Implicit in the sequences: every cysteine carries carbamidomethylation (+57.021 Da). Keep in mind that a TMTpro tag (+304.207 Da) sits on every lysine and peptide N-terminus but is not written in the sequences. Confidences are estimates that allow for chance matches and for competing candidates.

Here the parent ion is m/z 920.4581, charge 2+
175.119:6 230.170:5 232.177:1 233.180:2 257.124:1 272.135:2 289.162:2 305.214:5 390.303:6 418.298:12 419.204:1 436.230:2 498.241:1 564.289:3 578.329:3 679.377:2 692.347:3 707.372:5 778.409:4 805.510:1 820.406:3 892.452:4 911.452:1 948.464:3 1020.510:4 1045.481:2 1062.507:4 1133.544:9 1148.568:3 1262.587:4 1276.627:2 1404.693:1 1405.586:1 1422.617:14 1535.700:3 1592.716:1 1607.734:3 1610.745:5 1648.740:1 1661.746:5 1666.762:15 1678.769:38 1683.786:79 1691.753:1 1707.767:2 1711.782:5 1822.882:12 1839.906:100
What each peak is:
m/z 175.119: y1
m/z 272.135: y2-NH3
m/z 289.162: y2
m/z 305.214: intact tag
m/z 390.303: a1
m/z 418.298: b1
m/z 419.204: y3-NH3
m/z 436.230: y3
m/z 564.289: y4
m/z 578.329: b2
m/z 679.377: a3
m/z 692.347: y5
m/z 707.372: b3
m/z 778.409: b4
m/z 820.406: y6
m/z 892.452: b5
m/z 911.452: precursor-H2O²⁺
m/z 948.464: y7
m/z 1020.510: b6
m/z 1045.481: y8-NH3
m/z 1062.507: y8
m/z 1133.544: y9
m/z 1148.568: b7
m/z 1262.587: y10
m/z 1276.627: b8
m/z 1404.693: b9
m/z 1405.586: y11-NH3
m/z 1422.617: y11
m/z 1839.906: precursor
Proposed peptides:
1. LCEANQQQQFNR [firm]
PTMs: only the fixed ones
Chemical formula: C70[13C]7H123N23[15N]2O25S
Explained intensity: 54%
Bonds covered: 11 of 11
Source protein: Spectrin alpha chain, non-erythrocytic 1 (SPTAN1, A0A9F2WB58)
Measured neutral mass: 1838.902 Da

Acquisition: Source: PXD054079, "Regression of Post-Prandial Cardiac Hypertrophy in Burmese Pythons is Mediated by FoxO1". The sample was obtained from Python bivittatus. Experimental condition: material: heart ventricle tissue; mixed: pooled feeding timepoints (TMT multiplex). Peptides were generated by digestion with trypsin. The data come from Q Exactive HF-X. Peaks come from MaxQuant's processed lists, in which most multiply charged fragments are given as 1+.